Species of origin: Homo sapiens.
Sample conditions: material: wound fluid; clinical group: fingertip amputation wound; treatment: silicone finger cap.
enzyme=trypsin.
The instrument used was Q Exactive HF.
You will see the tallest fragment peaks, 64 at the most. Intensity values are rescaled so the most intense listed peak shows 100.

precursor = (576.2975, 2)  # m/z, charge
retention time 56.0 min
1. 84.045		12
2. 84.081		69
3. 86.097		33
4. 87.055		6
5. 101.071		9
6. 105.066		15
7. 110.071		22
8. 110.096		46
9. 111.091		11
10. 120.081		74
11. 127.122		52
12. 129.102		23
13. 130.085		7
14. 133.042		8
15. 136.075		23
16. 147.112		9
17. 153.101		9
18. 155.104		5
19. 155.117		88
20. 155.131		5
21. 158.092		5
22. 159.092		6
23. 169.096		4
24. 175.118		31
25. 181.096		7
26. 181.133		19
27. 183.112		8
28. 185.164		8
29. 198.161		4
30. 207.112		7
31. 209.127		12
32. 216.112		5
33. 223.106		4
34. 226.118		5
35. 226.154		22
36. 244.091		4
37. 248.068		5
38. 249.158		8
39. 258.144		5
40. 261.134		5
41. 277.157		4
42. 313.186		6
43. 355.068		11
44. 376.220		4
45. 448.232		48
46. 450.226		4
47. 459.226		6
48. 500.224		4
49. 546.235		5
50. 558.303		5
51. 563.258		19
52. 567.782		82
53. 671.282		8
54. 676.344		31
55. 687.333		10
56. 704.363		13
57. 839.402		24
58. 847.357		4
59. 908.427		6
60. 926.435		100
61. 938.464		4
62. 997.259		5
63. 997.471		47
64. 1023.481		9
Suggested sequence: (+26.02)-KASYLDC(+57.02)IR, fairly high
Theoretical neutral mass: 1150.5805 Da
Error: -0.0 ppm
Share of listed intensity explained: 64%
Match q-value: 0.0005
Protein match: Serotransferrin (TF, P02787)
Species: Homo sapiens
Precursor neutral mass: 1150.580 Da
Order not shown by the fragments: C7-I8
Fragment ions: {"K-NH3 immonium": 84.081, "L/I immonium": 86.097, "a1+": 127.122, "C(cam) immonium": 133.042, "Y immonium": 136.075, "b1+": 155.117, "y1-NH3+": 158.092, "y1+": 175.118, "a2+": 198.161, "b2-NH3+": 209.127, "b2+": 226.154, "b3+": 313.186, "y3+": 448.232, "b4-NH3+": 459.226, "y4-NH3+": 546.235, "y4+": 563.258, "precursor-NH3++": 567.782, "y5+": 676.344, "b6-NH3+": 687.333, "b6+": 704.363, "y6+": 839.402, "b7-NH3+": 847.357, "y7-H2O+": 908.427, "y7+": 926.435, "y8+": 997.471}